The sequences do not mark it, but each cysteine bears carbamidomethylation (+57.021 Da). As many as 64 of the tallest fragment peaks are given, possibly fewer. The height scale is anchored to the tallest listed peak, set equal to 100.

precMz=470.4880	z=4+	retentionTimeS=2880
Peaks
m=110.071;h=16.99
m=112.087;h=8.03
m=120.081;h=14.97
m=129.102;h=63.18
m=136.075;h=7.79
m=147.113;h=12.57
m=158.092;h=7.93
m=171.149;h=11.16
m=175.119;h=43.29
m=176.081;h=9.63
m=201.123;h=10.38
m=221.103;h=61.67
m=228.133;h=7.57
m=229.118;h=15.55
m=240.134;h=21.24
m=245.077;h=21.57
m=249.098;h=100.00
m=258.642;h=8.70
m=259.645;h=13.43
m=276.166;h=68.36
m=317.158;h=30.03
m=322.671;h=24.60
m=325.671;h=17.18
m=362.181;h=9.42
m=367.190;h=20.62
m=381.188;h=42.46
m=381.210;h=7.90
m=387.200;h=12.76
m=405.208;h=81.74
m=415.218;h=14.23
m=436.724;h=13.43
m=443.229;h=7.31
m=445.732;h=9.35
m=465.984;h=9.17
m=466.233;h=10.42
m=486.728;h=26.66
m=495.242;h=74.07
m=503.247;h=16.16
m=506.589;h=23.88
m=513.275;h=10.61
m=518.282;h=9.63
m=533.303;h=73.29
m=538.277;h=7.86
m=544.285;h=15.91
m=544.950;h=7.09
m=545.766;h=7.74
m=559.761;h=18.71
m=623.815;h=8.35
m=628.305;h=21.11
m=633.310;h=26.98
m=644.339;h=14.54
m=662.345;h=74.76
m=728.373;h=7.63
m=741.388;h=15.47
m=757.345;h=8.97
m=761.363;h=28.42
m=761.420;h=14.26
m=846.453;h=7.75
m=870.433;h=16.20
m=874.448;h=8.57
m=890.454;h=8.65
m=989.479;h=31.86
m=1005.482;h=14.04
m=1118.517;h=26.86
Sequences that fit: {"(-17.03)-QHLRDQLDEVEKETR": "99%"}
Mods: cyclisation to pyroglutamate on the N-terminus | Formula: C78H127N25O29 | Theoretical neutral mass: 1877.9232 Da | Precursor error: -0.1 ppm | Explained intensity: 79% | From protein: Intersectin-1 (ITSN1, Q15811) | Residues: 580-594 | Precursor neutral mass: 1877.923 Da
Peak labels:
- y1+, 175.12
- y2+, 276.17
- y3+, 405.21
- y4+, 533.30
- y5+, 662.35
- y6+, 761.42
- y6++, 381.21
- y7+, 890.45
- y7++, 445.73
- y8+, 1005.48
- y8++, 503.25
- y10++, 623.82
- y12+++, 506.59
- y13+++, 544.29
- b2+, 249.10
- b3+, 362.18
- b4+, 518.28
- b4++, 259.65
- b5+, 633.31
- b5++, 317.16
- b6+, 761.36
- b6++, 381.19
- b7+, 874.45
- b8+, 989.48
- b8++, 495.24
- b9+, 1118.52
- b9++, 559.76
- y1-NH3+, 158.09
- y3-H2O+, 387.20
- y4-NH3++, 258.64
- y5-H2O+, 644.34
- y5-H2O++, 322.67
- y7-H2O++, 436.72
- b8-NH3++, 486.73
- a2+, 221.10
- a7+, 846.45
- prec-H2O++++, 465.98
- prec-NH3++++, 466.23
- LD-CO internal, 201.12
- LD internal, 229.12
- DE internal, 245.08
- LRDQ internal, 513.28
- Imm-H, 110.07
- Imm-R-NH3, 112.09

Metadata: The sample was prepared from Homo sapiens. Sample details: clinical group: histologically normal; time: adult; material: frontal cortex; extract: basic reversed-phase peptide fractionation; method: basic reversed-phase fractionation, LTQ Orbitrap Elite; fraction: 07. Digestion enzyme: trypsin. MS2 fragmentation method: HCD.